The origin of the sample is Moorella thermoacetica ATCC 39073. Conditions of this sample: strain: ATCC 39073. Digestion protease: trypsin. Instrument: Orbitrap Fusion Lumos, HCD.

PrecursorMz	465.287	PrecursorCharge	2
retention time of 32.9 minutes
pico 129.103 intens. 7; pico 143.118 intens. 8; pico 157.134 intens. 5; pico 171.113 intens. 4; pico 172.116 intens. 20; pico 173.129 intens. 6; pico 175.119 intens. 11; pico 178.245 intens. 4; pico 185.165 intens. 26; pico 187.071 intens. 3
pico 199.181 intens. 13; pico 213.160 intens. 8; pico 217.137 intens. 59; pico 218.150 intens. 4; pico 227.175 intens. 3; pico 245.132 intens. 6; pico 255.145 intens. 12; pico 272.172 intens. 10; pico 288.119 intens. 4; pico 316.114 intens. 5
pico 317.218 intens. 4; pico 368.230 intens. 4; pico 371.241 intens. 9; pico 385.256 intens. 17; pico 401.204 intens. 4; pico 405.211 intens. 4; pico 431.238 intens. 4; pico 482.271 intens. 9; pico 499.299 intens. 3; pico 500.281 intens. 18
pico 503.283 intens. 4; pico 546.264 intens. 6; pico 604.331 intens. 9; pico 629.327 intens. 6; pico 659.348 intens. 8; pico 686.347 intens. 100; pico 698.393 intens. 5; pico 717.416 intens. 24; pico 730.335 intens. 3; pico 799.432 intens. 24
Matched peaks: 218.150: y2 +AK; 317.218: y3 +V; 503.283: y5 +AD; 604.331: y6 +T; 717.416: y7 +L; 213.160: b2 +VI; 129.103: y1-H2O; 185.165: a2
Putative peptide: VILTADVAK [0.99]
Modifications: none
Elemental formula: C42H76N10O13
Intensity explained: 18%
Precursor neutral mass: 928.559 Da
Stretches of unproven order: V1-I2, A5-D6, A8-K9
Looks chimeric with: MLGEEVPR [z=2] - 175.119: y1; 245.132: b2; 272.172: y2; 371.241: y3; 500.281: y4; 629.327: y5; 686.347: y6; 799.432: y7